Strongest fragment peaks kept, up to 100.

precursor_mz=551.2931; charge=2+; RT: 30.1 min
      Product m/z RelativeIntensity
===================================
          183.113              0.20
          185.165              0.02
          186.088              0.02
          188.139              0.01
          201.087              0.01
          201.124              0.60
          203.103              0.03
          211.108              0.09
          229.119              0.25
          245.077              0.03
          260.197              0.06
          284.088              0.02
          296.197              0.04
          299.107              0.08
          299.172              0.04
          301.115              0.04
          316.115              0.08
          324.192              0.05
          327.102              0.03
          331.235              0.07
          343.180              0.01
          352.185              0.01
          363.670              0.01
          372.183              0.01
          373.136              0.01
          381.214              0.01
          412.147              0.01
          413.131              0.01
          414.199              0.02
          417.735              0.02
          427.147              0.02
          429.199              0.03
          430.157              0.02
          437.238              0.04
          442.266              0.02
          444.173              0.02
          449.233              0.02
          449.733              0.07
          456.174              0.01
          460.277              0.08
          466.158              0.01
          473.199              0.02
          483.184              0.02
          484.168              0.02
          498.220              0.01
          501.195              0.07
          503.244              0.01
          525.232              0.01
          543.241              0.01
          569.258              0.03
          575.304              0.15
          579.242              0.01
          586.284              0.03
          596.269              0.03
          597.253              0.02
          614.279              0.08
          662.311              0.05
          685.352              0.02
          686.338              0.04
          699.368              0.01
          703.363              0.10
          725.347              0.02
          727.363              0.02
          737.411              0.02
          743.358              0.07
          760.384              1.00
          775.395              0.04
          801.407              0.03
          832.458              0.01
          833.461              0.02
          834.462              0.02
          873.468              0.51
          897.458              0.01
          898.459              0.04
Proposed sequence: EVIGQDEAIK 0.99
Precursor mass error: +0.3 ppm; Share of listed intensity explained: 73%; Bond coverage: 7 of 9; From protein: ATP-dependent Clp protease, ATP-binding subunit ClpC (clpC, Q8KFX9); Order not fixed by the main ion series: E1-V2, I9-K10
Assigned peaks: y2 (260.197), y3 (331.235), y4 (460.277), y5 (575.304), y6 (703.363), y6++ (352.185), y7 (760.384), y8 (873.468), y8++ (437.238), b2 (229.119), y4-H2O (442.266), y6-H2O (685.352), y6-NH3 (686.338), y6-H2O++ (343.180), y7-NH3 (743.358), y7-NH3++ (372.183), b2-H2O (211.108), b3-H2O (324.192), b4-H2O (381.214), a2 (201.124), internal GQ (186.088), internal EA (201.087), internal DE (245.077), internal IGQ (299.172), internal GQD (301.115), internal DEA (316.115), internal QDE (373.136), internal IGQD (414.199), internal DEAI (429.199), internal GQDE (430.157), internal QDEA (444.173)

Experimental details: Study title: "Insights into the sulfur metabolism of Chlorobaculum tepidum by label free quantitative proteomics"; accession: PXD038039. This sample is of Chlorobaculum tepidum TLS origin. Enzymatic digestion was performed using trypsin. Dissociation method: HCD.